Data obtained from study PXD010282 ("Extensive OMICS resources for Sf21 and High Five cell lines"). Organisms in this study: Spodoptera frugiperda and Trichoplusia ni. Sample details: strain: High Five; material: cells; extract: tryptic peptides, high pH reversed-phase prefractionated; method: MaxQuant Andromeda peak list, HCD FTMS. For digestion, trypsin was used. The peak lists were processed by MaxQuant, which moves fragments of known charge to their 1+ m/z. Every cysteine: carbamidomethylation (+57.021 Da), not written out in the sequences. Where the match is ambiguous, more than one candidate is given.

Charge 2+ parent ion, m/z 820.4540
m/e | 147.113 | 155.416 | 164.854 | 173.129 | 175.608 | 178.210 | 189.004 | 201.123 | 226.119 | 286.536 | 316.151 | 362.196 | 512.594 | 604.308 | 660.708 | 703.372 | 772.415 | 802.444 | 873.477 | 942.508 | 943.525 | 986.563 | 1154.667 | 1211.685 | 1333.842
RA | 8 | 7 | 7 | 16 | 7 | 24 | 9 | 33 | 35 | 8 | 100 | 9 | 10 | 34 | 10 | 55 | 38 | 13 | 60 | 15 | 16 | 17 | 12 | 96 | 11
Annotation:
- y1 +K, 147.113
- y7, 604.308
- y8 +V, 703.372
- y9 +V, 802.444
- y10 +A, 873.477
- y11 +I, 986.563
- y13 +PQ, 1211.685
- b2 +SL, 201.123
- b3 +D, 316.151
- a2, 173.129
- PQ internal, 226.119
Call: SLDLPQIAVVGGQSAGK
Confidence: 0.99
Also possible: none found
Chemical formula: C71H122N20O24 | Explained intensity: 72% | Cleavages seen: 9 of 16 | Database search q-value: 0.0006 | Measured neutral mass: 1638.893 Da | Termini: one end was not made by the enzyme | Order not shown by the fragments: S1-L2, P5-Q6, G11-G16